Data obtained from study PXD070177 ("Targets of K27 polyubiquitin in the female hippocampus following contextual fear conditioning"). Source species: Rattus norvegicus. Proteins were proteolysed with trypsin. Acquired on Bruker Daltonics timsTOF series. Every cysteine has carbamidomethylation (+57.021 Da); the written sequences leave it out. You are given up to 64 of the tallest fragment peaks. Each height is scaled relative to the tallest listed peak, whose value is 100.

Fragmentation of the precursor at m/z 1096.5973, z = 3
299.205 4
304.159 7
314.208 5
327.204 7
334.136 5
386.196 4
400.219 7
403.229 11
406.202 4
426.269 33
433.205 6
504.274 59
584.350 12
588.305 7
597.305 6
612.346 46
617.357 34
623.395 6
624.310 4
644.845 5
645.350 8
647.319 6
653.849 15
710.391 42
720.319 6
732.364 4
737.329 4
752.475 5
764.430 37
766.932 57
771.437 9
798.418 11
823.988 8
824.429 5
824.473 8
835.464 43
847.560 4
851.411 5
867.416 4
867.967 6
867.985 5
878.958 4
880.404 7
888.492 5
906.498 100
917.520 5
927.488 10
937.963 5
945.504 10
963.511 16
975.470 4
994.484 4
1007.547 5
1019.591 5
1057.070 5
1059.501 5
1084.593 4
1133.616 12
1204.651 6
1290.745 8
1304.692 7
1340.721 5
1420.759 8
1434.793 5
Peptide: IVGGVWWFFTLIIISSYTANLAAFLTVER
ID confidence: 0.99
Calculated monoisotopic mass: 3286.7794 Da
Precursor error: -2.8 ppm
Explained intensity: 59%
Cleavages seen: 15 of 28
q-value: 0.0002
Neutral mass: 3286.770 Da
Order not shown by the fragments: I1-G4, F9-T18, E28-R29
Matched peaks: y2 +ER at 304.16 | y3 +V at 403.23 | y4 +T at 504.27 | y5 +L at 617.36 | y6 +F at 764.43 | y7 +A at 835.46 | y8 +A at 906.50 | y9 +L at 1019.59 | y10 +N at 1133.62 | y11 +A at 1204.65 | b4 at 327.20 | b5 +V at 426.27 | b6 +W at 612.35 | b7 +W at 798.42 | b8 +F at 945.50 | y3-NH3 at 386.20 | y8-H2O at 888.49 | y12-NH3 2+ at 644.85 | b8-H2O at 927.49 | a4 at 299.21 | a6 at 584.35 | internal TANL at 400.22 | y12-NH3 2+ isotope at 645.35